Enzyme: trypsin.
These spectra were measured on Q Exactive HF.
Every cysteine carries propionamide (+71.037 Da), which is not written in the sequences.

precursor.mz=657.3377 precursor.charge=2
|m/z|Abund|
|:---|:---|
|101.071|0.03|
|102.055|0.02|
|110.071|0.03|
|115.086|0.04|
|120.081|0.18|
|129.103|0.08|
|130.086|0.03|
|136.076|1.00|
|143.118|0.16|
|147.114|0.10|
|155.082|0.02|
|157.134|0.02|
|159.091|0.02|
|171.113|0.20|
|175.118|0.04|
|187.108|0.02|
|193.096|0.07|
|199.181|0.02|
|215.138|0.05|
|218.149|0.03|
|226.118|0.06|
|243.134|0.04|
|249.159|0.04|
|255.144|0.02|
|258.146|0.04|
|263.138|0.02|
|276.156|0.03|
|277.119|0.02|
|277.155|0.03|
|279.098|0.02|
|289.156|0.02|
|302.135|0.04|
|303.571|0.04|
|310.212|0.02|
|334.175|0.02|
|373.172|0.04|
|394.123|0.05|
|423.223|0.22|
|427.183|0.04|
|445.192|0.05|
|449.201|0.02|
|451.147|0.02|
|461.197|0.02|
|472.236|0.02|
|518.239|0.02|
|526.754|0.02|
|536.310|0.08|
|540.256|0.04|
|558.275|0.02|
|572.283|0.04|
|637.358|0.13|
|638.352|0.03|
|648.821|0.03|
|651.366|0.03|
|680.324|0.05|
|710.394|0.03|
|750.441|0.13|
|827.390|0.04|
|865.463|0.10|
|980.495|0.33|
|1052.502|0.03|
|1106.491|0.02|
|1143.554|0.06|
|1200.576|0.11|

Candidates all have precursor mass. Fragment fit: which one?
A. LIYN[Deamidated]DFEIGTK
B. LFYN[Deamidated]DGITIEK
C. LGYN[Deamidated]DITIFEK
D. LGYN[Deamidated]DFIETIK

C, namely LGYN[Deamidated]DITIFEK.

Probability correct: 99%
What each peak is: [(102.055, "imm E"), (120.081, "imm F"), (129.103, "y1-H2O"), (130.086, "y1-NH3"), (136.076, "imm Y"), (143.118, "a2"), (147.114, "y1"), (171.113, "b2"), (215.138, "int. IT"), (258.146, "y2-H2O"), (276.156, "y2"), (277.119, "int. FE"), (279.098, "int. YN[Deamidated]"), (334.175, "b3"), (394.123, "int. YN[Deamidated]D"), (423.223, "y3"), (445.192, "int. N[Deamidated]DIT"), (449.201, "b4"), (451.147, "int. GYN[Deamidated]D"), (536.310, "y4"), (572.283, "y9^2"), (637.358, "y5"), (648.821, "prec-NH3^2"), (750.441, "y6"), (865.463, "y7"), (980.495, "y8"), (1143.554, "y9"), (1200.576, "y10")]